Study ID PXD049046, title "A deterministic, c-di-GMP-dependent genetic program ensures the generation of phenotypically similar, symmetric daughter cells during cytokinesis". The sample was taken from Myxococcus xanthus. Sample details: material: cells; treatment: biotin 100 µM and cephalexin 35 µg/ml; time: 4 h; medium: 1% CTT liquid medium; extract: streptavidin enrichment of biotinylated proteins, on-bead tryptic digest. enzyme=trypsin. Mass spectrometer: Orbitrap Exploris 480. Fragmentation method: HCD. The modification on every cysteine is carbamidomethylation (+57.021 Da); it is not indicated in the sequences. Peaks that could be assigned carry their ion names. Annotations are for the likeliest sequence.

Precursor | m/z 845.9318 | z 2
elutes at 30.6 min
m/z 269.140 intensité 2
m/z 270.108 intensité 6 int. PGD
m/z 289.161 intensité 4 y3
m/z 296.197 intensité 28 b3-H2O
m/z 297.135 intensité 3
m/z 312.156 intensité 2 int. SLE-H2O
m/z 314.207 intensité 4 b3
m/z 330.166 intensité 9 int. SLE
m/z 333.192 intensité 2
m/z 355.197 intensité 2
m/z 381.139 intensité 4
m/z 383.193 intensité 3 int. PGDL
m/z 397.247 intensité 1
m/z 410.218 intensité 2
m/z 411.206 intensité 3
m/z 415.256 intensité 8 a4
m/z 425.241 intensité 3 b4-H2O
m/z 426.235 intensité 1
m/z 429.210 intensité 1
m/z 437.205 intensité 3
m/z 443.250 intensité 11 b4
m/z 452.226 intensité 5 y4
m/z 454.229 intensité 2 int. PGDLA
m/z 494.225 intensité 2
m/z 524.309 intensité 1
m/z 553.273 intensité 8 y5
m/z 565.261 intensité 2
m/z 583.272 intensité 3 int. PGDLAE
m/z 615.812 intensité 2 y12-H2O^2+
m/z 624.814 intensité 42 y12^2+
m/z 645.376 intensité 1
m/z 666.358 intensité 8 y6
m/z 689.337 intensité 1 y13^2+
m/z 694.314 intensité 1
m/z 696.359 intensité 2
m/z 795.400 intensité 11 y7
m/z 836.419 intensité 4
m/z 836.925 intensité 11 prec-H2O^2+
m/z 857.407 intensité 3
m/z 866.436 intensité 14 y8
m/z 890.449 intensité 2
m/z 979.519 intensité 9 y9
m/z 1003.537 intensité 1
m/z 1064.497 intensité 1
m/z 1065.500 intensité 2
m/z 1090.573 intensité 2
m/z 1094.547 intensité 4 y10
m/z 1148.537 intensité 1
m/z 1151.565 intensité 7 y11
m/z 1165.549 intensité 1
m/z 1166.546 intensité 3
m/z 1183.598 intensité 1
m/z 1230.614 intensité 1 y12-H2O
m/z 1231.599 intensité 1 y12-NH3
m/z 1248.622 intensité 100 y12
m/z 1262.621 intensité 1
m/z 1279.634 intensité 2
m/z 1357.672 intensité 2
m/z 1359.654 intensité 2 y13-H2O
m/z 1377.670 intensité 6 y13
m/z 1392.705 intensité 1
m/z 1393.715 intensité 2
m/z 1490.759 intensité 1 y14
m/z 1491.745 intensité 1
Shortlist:
1. LSLEPGDLAELTYGGR - 0.99
Mods: none; Theoretical neutral mass: 1689.8574 Da; Precursor error: -4.9 ppm; Protein: Molybdopterin oxidoreductase (BHS09_30415, A0AAE6G4P6); Protein's organism: Myxococcus xanthus; Neutral mass: 1689.849 Da